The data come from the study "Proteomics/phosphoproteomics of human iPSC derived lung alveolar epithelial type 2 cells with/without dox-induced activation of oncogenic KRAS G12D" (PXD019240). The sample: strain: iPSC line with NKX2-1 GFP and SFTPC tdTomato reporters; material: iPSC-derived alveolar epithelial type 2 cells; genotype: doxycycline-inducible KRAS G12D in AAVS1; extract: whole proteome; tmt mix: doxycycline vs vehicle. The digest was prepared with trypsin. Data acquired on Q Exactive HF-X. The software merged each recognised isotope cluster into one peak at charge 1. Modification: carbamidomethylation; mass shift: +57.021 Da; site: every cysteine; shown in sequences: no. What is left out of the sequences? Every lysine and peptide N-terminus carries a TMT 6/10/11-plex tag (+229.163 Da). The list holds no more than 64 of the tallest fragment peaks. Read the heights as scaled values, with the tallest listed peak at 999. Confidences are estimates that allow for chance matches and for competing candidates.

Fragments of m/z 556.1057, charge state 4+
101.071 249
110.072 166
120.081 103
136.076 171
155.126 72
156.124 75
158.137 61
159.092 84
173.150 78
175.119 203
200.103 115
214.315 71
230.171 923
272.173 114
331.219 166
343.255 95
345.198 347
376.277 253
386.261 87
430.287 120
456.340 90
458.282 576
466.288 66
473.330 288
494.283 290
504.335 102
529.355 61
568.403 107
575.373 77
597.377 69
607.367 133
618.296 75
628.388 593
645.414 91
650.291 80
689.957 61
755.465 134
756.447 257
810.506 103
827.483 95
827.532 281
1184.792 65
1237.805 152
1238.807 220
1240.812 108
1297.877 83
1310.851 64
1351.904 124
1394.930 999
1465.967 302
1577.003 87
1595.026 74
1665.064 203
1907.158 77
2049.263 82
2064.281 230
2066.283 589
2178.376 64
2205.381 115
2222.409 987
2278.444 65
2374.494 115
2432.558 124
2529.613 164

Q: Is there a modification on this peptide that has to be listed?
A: No, there is none to report.

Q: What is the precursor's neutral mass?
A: The calculation (m/z − 1.00728) × 4 returns 2220.394 Da.

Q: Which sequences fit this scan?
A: DLVAQAPLKPKTPR (confident, 99%)

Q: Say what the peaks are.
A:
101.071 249 imm. Q
110.072 166 ?
120.081 103 ?
136.076 171 ?
155.126 72 ?
156.124 75 ?
158.137 61 ?
159.092 84 ?
173.150 78 ?
175.119 203 y1
200.103 115 ?
214.315 71 ?
230.171 923 intact tag
272.173 114 y2
331.219 166 ?
343.255 95 ?
345.198 347 b1
376.277 253 ?
386.261 87 ?
430.287 120 a2
456.340 90 ?
458.282 576 b2
466.288 66 ?
473.330 288 ?
494.283 290 ?
504.335 102 ?
529.355 61 a3
568.403 107 PLK internal
575.373 77 ?
597.377 69 ?
607.367 133 ?
618.296 75 ?
628.388 593 b4
645.414 91 ?
650.291 80 ?
689.957 61 ?
755.465 134 ?
756.447 257 b5
810.506 103 y5-17
827.483 95 b6
827.532 281 y5
1184.792 65 y6
1237.805 152 ?
1238.807 220 ?
1240.812 108 ?
1297.877 83 y7
1310.851 64 ?
1351.904 124 ?
1394.930 999 y8
1465.967 302 y9
1577.003 87 y10-17
1595.026 74 ?
1665.064 203 y11
1907.158 77 ?
2049.263 82 ?
2064.281 230 ?
2066.283 589 ?
2178.376 64 ?
2205.381 115 ?
2222.409 987 ?
2278.444 65 ?
2374.494 115 ?
2432.558 124 ?
2529.613 164 ?

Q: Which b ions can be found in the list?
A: b1, b2, b4, b5 and b6.